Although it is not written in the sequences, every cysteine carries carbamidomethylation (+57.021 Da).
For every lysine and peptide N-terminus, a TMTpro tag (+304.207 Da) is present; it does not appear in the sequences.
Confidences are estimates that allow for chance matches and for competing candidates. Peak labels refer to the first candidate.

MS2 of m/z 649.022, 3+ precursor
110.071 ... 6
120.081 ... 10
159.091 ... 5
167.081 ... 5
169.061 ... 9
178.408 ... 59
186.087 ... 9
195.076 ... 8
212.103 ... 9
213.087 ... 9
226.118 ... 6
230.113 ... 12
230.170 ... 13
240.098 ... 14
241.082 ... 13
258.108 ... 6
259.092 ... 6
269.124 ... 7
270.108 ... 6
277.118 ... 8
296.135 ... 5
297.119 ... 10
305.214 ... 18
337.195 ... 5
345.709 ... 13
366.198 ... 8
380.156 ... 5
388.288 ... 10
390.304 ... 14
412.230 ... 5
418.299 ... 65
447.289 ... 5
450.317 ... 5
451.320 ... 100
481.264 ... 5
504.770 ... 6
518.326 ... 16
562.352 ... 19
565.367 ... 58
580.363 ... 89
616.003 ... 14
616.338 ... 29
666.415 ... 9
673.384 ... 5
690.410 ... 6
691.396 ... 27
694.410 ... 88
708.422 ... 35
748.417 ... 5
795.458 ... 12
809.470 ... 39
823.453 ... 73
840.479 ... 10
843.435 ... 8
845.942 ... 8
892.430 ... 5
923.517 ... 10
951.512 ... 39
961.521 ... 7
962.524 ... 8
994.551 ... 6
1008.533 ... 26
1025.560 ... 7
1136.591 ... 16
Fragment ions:
y1 451.32
y2 580.36
y3 708.42
y4 809.47
y6 994.55
b1 418.30
b2 565.37
b3 694.41
b4 823.45
b5 951.51
b6 1008.53
b7 1136.59
y2-H2O 562.35
y3-H2O 690.41
y3-NH3 691.40
y3-H2O²⁺ 345.71
a1 390.30
a3 666.42
a4 795.46
a5 923.52
int. QG 186.09
int. QT-H2O 212.10
int. QT 230.11
int. EQ-H2O 240.10
int. EE-H2O 241.08
int. EQ 258.11
int. EE 259.09
int. FE 277.12
Imm-F 120.08
intact tag 305.21
Best match: IFEEQGQTQEK - 99%
Chemical formula: C73[13C]14H139N17[15N]4O28
Theoretical neutral mass: 1944.0450 Da
Protein: Phosphatidylinositol 3-kinase regulatory subunit beta (PIK3R2, O00459)
Location: 490-500
Taxon: Homo sapiens
Observed mass: 1944.044 Da

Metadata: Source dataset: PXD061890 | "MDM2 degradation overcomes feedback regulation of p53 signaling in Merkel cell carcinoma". The sample was obtained from Homo sapiens. The peptides come from proteins digested with trypsin. Instrument and fragmentation method: Orbitrap Fusion Lumos, HCD.